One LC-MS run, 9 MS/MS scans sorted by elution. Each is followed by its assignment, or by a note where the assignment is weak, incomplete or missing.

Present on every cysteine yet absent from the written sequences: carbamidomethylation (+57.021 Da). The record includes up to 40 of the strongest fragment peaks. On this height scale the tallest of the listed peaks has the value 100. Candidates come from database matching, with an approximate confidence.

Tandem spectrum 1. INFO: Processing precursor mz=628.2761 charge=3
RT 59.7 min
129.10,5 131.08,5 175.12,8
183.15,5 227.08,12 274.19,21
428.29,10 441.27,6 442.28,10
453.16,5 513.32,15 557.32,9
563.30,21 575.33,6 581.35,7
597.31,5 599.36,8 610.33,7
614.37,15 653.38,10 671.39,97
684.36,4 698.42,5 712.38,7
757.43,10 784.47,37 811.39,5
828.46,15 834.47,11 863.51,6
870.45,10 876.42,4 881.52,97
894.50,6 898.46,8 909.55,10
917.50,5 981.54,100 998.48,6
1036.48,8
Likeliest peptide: SAENSGEYM[+15.9949]WHM[+15.9949]PLAK
Reliability: highly likely, 90%
Also possible: none
Error: +2.1 ppm | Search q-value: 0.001
Assigned peaks: 129.10 [y1-H2O]; 131.08 [a2]; 428.29 [y4]; 575.33 [y5]; 712.38 [y6]; 898.46 [y7]
Probable co-eluting peptide: EDEPLGTAGPIR (2+, m/z 627.82): 175.12 [y1]; 513.32 [y5]; 671.39 [y7]; 784.47 [y8]; 881.52 [y9]

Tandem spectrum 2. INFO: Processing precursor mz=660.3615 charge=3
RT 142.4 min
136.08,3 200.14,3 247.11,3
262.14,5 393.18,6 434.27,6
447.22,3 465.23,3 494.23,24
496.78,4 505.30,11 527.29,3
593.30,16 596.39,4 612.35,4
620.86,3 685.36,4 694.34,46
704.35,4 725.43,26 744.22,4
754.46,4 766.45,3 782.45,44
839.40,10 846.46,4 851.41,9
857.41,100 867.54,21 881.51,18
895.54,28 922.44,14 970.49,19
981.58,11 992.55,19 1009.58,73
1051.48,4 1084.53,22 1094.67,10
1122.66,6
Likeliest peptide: KRPTLEGLNIYTVTMDK
Reliability: almost certain, 99%
Also possible: none
Error: +3.5 ppm | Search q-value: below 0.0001
Assigned peaks: 136.08 [immonium Y]; 262.14 [y2]; 393.18 [y3]; 465.23 [internal YTVT]; 494.23 [y4]; 496.78 [b9-NH3^2+]; 505.30 [b9^2+]; 593.30 [y5]; 596.39 [b5]; 694.34 [y6]; 725.43 [b6]; 782.45 [b7]; 839.40 [y7-H2O]; 857.41 [y7]; 867.54 [a8]; 895.54 [b8]; 970.49 [y8]; 981.58 [a9]; 992.55 [b9-NH3]; 1009.58 [b9]; 1084.53 [y9]; 1094.67 [a10]; 1122.66 [b10]

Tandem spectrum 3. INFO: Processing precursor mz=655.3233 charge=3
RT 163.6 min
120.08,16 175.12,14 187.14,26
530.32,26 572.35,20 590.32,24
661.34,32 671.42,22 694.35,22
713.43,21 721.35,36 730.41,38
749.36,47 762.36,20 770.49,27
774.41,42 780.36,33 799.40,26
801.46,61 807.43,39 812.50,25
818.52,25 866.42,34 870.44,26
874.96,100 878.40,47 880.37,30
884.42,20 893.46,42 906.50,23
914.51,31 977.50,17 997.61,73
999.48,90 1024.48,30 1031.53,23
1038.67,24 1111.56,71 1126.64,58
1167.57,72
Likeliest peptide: VTCVEVPTTVESMGDALR
Reliability: about even, 60%
Also possible: something else (about even, 40%)
Assigned peaks: 175.12 [y1]; 749.36 [y7]; 878.40 [y8]

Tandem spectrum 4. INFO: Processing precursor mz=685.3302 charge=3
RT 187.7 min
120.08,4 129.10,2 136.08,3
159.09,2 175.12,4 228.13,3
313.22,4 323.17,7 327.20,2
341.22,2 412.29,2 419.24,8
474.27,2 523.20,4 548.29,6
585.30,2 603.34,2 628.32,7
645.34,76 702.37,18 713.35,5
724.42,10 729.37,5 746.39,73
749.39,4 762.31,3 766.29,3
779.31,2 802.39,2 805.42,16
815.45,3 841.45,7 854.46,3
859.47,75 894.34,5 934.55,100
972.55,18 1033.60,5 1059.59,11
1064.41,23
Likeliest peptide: GAGAGGM[+15.9949]NFDTSLITPEMLR
Reliability: almost certain, 99%
Also possible: none
Error: +3.8 ppm | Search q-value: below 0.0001
Assigned peaks: 120.08 [immonium F]; 175.12 [y1]; 323.17 [y5^2+]; 419.24 [y3]; 548.29 [y4]; 628.32 [y5-NH3]; 645.34 [y5]; 729.37 [y6-NH3]; 746.39 [y6]; 779.31 [b9]; 859.47 [y7]; 894.34 [b10]; 972.55 [y8]; 1059.59 [y9]; 1064.41 [b12-H2O]

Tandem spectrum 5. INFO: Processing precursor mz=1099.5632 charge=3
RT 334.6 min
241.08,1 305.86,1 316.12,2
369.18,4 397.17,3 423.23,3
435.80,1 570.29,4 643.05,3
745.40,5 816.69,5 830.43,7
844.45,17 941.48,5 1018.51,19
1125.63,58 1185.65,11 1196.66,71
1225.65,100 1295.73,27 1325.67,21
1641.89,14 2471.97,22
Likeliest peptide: EEGVLTM[+15.9949]APPVEFIFGMHVAPALPTGELATR
Reliability: about even, 60%
Also possible: something else (about even, 40%)
Assigned peaks: 241.08 [b2-H2O]; 316.12 [b3]; 397.17 [b4-H2O]; 423.23 [internal PPVE]; 570.29 [internal PPVEF]; 844.45 [y8]; 1125.63 [y11]; 1196.66 [y12]; 1225.65 [y23^2+]; 1295.73 [y13]; 1325.67 [y25-H2O^2+]

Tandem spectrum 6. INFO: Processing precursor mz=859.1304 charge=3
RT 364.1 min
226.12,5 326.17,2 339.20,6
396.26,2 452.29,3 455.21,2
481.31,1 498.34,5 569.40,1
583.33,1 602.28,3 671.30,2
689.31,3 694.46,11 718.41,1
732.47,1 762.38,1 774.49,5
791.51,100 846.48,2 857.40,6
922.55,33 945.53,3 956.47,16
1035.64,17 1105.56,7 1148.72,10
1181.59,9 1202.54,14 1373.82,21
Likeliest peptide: DMPLDEFSPAVPQLLMPPVPILR
Reliability: highly likely, 90%
Also possible: none
Error: +4.0 ppm | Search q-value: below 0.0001
Assigned peaks: 226.12 [internal PQ]; 326.17 [internal PLD]; 339.20 [internal PQL]; 396.26 [y7^2+]; 452.29 [internal PQLL]; 455.21 [internal PLDE]; 481.31 [y4-NH3]; 498.34 [y4]; 583.33 [internal PQLLM]; 602.28 [internal PLDEF]; 689.31 [internal PLDEFS]; 694.46 [y6]; 774.49 [y7-NH3]; 791.51 [y7]; 922.55 [y8]; 1035.64 [y9]; 1148.72 [y10]; 1202.54 [b11]; 1373.82 [y12]

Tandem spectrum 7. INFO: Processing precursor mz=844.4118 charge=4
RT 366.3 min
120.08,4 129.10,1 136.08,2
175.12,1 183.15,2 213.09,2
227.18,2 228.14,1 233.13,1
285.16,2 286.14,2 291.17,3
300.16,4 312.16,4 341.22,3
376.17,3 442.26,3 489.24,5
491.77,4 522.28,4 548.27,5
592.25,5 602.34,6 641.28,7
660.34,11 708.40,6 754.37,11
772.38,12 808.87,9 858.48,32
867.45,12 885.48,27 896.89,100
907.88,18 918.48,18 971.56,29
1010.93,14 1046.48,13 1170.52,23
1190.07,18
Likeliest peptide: EAFPDVLLLADVALDPYSSMGHDGVVDEQSGK
Reliability: about even, 60%
Also possible: something else (about even, 40%)
Assigned peaks: 120.08 [immonium F]; 129.10 [y1-H2O]; 136.08 [immonium Y]; 213.09 [internal PD]; 227.18 [internal LL]; 286.14 [internal ADV]; 291.17 [y3]; 300.16 [internal LAD]; 312.16 [internal PDV]; 548.27 [y5]; 641.28 [b6-H2O]; 754.37 [b7-H2O]; 772.38 [b7]; 867.45 [b8-H2O]; 885.48 [b8]; 896.89 [y17^2+]; 1046.48 [y20^2+]; 1170.52 [y11]

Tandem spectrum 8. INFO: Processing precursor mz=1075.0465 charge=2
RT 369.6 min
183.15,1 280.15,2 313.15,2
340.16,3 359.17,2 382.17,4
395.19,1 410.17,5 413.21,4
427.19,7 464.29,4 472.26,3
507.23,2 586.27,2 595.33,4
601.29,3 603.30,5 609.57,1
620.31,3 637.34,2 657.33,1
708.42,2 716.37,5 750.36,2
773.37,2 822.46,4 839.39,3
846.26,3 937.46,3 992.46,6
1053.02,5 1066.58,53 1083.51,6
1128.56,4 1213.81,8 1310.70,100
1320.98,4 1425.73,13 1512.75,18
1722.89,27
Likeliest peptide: SPAGNPLSDPFPFNLMFGLK
Reliability: almost certain, 99%
Also possible: none
Error: +3.3 ppm | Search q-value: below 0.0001
Assigned peaks: 313.15 [b4]; 340.16 [internal PAGN]; 359.17 [internal PFN]; 410.17 [b5-NH3]; 413.21 [internal PLSD]; 427.19 [b5]; 464.29 [y4]; 507.23 [b6-NH3]; 595.33 [y5]; 603.30 [internal PFPFN]; 620.31 [b7-NH3]; 637.34 [b7]; 657.33 [internal PLSDPF]; 708.42 [y6]; 822.46 [y7]; 839.39 [b9]; 1066.58 [y9]; 1083.51 [b11]; 1310.70 [y11]; 1425.73 [y12]; 1512.75 [y13]; 1722.89 [y15]

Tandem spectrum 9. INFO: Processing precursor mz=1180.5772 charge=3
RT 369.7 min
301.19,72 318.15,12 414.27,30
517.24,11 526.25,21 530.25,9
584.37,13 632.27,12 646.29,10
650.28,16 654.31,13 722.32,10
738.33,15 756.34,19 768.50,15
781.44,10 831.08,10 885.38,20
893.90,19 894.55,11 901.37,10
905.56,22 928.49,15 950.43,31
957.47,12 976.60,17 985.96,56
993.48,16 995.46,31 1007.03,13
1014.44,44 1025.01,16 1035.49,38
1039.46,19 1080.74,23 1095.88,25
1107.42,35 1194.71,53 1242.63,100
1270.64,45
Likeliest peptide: YTAAGADM[+15.9949]LFPEGLETEEEFQAFAHALAVLPGK
Reliability: highly likely, 90%
Also possible: none
Error: +3.7 ppm | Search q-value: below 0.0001
Assigned peaks: 301.19 [y3]; 318.15 [b3-H2O]; 414.27 [y4]; 517.24 [b6-H2O]; 526.25 [internal PEGLE]; 584.37 [y6]; 632.27 [b7-H2O]; 650.28 [b7]; 768.50 [y8]; 905.56 [y9]; 976.60 [y10]; 1039.46 [b10-H2O]; 1194.71 [y12]

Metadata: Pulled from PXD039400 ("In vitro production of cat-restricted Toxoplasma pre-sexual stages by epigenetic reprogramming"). The study covers Homo sapiens and Toxoplasma gondii RH. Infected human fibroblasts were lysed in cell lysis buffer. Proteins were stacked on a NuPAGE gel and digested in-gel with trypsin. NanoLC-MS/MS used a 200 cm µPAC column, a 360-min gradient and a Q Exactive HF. Proteolysis was carried out with trypsin. Recorded on Q Exactive HF.